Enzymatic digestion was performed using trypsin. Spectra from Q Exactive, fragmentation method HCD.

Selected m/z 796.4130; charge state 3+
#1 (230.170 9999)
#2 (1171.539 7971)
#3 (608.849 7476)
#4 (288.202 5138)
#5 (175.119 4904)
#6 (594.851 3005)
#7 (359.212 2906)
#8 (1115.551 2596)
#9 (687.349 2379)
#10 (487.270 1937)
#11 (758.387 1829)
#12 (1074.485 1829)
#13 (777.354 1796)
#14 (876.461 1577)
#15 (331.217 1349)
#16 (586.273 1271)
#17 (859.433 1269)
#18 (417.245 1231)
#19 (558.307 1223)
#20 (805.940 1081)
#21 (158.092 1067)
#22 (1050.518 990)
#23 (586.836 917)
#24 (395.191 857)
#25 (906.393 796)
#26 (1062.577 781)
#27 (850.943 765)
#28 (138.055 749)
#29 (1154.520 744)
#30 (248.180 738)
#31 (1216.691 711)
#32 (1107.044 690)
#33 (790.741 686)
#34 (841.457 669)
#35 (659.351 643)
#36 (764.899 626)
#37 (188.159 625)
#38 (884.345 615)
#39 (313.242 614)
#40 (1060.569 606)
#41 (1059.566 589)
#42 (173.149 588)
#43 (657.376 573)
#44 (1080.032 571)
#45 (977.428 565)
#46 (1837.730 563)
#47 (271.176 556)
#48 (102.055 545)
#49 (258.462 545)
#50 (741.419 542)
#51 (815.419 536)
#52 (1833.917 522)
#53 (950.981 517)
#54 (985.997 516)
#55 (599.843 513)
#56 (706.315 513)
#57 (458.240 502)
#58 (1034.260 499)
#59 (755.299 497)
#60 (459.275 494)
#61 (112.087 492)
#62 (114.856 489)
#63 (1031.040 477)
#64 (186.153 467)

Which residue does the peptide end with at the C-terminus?
Arginine, written R.

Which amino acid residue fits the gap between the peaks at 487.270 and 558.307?
The spacing of 71.037 matches alanine (A), whose residue mass is 71.037.

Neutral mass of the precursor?
The m/z less the proton mass (1.00728), all multiplied by 3, is 2386.217 Da.

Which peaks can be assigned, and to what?
102.055: imm. E
112.087: imm. R-17
158.092: y1-17
175.119: y1
230.170: whole tag
271.176: y2-17
288.202: y2
331.217: a1
359.212: b1
395.191: internal PPAE
417.245: y3
459.275: a2
487.270: b2
558.307: b3
586.273: y10^2
599.843: b7-18^2
608.849: b7^2
657.376: b8^2
659.351: a4
687.349: b4
706.315: y5
741.419: b10^2
758.387: b5
764.899: y11^2
777.354: y6
790.741: prec-17^3
805.940: b11^2
815.419: y12^2
841.457: b12^2
850.943: y13^2
859.433: b6
906.393: y7
950.981: y15^2
977.428: y8
985.997: b14^2
1050.518: b15^2
1074.485: y9
1154.520: y10-17
1171.539: y10
1216.691: b7

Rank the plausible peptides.
[TMT6plex]-EQAEATK[TMT6plex]PPAEAC[Carbamidomethyl]EELR, probability 99%

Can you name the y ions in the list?
y1, y2, y3, y5, y6, y7, y8, y9, y10, y11, y12, y13 and y15.

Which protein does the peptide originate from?
Ankycorbin (Rai14, Q9EP71), residues 564 to 580.